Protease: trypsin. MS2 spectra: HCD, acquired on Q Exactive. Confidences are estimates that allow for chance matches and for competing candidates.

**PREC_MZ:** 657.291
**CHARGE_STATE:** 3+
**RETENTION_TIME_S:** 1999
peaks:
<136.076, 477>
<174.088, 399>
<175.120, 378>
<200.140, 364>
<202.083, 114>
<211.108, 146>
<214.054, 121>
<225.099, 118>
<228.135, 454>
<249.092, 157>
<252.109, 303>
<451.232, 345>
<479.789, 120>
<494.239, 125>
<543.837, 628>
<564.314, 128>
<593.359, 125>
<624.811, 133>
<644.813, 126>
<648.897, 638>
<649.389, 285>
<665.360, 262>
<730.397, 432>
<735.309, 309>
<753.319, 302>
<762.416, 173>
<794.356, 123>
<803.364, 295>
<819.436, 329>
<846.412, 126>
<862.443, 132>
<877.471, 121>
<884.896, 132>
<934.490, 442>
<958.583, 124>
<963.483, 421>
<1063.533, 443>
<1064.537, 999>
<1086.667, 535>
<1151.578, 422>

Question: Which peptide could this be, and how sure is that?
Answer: NSYDSDHSTGSGPTLFER (confident, 99%)

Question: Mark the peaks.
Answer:
y1 +R: 175.120
y3 +FE: 451.232
y4 +L: 564.314
y5 +T: 665.360
y6 +P: 762.416
y7 +G: 819.436
y9 +GS: 963.483
y10 +T: 1064.537
y11 +S: 1151.578
y12^2+ +H: 644.813
y15^2+ +DSD: 803.364
y16^2+ +Y: 884.896
b2 +NS: 202.083
y15-H2O^2+: 794.356
a2: 174.088
internal HS: 225.099
Y immonium: 136.076